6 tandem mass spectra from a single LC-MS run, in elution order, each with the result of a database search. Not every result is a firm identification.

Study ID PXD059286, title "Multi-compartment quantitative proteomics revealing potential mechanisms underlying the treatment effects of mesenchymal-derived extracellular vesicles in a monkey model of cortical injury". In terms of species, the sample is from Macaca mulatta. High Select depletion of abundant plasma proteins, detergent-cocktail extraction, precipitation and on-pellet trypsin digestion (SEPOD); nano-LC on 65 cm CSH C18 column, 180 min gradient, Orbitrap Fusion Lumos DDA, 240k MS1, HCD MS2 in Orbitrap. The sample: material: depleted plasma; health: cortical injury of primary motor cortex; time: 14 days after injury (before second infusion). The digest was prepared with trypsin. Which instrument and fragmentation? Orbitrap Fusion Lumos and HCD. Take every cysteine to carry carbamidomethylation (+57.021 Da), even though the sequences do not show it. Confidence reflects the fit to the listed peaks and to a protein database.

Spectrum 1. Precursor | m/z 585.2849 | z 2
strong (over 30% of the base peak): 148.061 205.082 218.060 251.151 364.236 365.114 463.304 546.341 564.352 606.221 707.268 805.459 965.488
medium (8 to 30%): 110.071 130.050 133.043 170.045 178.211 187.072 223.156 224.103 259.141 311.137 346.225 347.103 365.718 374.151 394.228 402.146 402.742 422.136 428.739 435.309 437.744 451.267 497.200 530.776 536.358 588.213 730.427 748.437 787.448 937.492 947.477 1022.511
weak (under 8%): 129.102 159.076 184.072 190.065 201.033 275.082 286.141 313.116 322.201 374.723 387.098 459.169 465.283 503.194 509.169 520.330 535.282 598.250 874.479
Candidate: HLIVTPSGCGE [very high, 99%]
Mods: only the fixed ones | Formula: C49H80N14O17S | Precursor error: +0.5 ppm | Explained intensity: 84% | Termini: one end was not made by the enzyme | Order not shown by the fragments: H1-L2
Peak annotations:
imm(H)	110.071
y(1)-H2O	130.050
imm(C(cam))	133.043
y(1)	148.061
y(2)-H2O	187.072
int. GC-CO	190.065
y(2)	205.082
int. GC	218.060
a(2)	223.156
b(2)	251.151
int. GCG	275.082
int. TPS	286.141
b(6)-H2O++	322.201
b(3)-H2O	346.225
y(3)-H2O	347.103
b(3)	364.236
y(3)	365.114
b(7)-H2O++	365.718
b(7)++	374.723
b(8)-H2O++	394.228
int. PSGC	402.146
y(4)	422.136
a(4)	435.309
int. PSGCG	459.169
b(4)	463.304
y(5)	509.169
a(5)	536.358
b(5)-H2O	546.341
b(5)	564.352
y(6)-H2O	588.213
y(6)	606.221
y(7)	707.268
b(7)-H2O	730.427
b(7)	748.437
b(8)-H2O	787.448
b(8)	805.459
a(9)	937.492
b(9)-H2O	947.477
b(9)	965.488
b(10)	1022.511

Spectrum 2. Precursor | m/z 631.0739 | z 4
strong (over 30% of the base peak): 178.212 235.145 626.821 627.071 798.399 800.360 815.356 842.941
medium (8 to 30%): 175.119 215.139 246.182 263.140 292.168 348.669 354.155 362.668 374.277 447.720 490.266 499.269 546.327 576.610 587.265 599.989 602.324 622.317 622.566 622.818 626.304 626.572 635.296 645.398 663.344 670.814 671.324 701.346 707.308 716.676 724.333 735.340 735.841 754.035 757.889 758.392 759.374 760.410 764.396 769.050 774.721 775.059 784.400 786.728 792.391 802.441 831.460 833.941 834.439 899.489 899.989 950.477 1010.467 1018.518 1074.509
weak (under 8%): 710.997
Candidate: unknown

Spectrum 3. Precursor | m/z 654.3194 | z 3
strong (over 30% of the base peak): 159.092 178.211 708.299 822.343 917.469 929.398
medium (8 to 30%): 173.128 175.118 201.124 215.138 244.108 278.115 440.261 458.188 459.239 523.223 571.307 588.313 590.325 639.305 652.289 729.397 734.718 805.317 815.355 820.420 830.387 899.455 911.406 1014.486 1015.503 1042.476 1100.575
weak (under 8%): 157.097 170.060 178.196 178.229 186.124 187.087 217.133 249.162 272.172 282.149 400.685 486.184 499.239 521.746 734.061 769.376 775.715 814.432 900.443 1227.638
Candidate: RCSTFYNLPTEQSSLR with an M+2 precursor [high, 90%]
Mods: only the fixed ones | Formula: C83H131N25O28S | Explained intensity: 39% | Protein match: Complement C3 (LOC714514, A0A5F7ZKP5) | Residues: 1572-1587 | Order not shown by the fragments: R1-F5, T10-E11, Q12-L15
Peak annotations:
y(1)	175.118
b(4)-H2O++	244.108
y(8)++	459.239
b(8)++	521.746
y(5)	590.325
b(5)	652.289
y(13)-H2O++	769.376
b(6)	815.355
y(7)	820.420
y(8)-H2O	899.455
y(8)-NH3	900.443
y(8)	917.469
b(7)	929.398
a(8)	1014.486
b(8)	1042.476

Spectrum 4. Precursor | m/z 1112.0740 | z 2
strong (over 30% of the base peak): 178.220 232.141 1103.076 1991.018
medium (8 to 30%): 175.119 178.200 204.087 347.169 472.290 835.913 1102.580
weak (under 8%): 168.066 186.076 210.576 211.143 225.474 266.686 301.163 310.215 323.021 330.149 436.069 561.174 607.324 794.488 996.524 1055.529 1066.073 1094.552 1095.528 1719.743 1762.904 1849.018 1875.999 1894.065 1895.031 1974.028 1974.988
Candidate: LPVIENKVCNRYEFLN[Deamidated]GR with an M+1 precursor [moderate, 75%] or something unlisted [very low, 25%]
Peak annotations:
y(1)	175.119
b(2)	211.143
y(2)	232.141
b(3)	310.215
y(3)-NH3	330.149
y(3)	347.169
y(5)	607.324
b(7)	794.488
y(13)++	835.913
y(8)	1055.529
precursor-H2O++	1102.580
precursor-NH3++	1103.076
b(14)	1762.904
b(15)	1875.999
b(16)	1991.018

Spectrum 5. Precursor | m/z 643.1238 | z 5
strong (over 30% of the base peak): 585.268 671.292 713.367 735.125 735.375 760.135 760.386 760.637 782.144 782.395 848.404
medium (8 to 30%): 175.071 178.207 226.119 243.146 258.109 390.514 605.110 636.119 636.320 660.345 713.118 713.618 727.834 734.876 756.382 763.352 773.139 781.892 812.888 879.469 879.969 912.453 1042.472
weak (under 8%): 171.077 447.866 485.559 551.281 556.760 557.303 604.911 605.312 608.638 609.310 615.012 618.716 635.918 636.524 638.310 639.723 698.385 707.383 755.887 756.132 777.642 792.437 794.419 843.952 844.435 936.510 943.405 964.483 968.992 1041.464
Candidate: SSTSPDRIFFHLKAVALGDGGHYTCRYR [low, 40%] or something unlisted [low, 60%]
Peak annotations:
b(2)	175.071
b(3)-H2O	258.109
y(9)+++	390.514
y(11)+++	447.866
y(12)+++	485.559
y(8)++	556.760
y(9)++	585.268
y(16)+++	608.638
b(11)++	638.310
precursor-NH3^5	639.723
y(11)++	671.292
y(12)++	727.834
y(13)++	763.352
b(14)++	794.419
y(14)++	812.888
b(15)++	843.952
y(15)++	848.404
b(16)++	879.469
b(16)++ isotope	879.969
y(16)++	912.453
y(17)++	968.992

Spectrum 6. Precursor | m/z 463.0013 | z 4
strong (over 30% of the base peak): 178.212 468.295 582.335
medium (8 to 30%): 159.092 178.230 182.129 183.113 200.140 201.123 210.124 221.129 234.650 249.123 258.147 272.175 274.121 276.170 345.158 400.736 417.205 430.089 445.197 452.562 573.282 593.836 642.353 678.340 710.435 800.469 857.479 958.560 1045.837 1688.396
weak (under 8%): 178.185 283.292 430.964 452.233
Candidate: AGFSWIEVTFKNPPVR with an M+1 precursor [high, 90%]
Mods: none | Formula: C88H130N22O22 | Explained intensity: 28% | Order not shown by the fragments: A1-I6, E7-V8, T9-F10, P13-R16
Peak annotations:
imm(W)	159.092
y(4)++	234.650
b(4)-H2O	345.158
y(4)	468.295
y(5)	582.335
y(10)++	593.836
y(6)	710.435
y(8)	958.560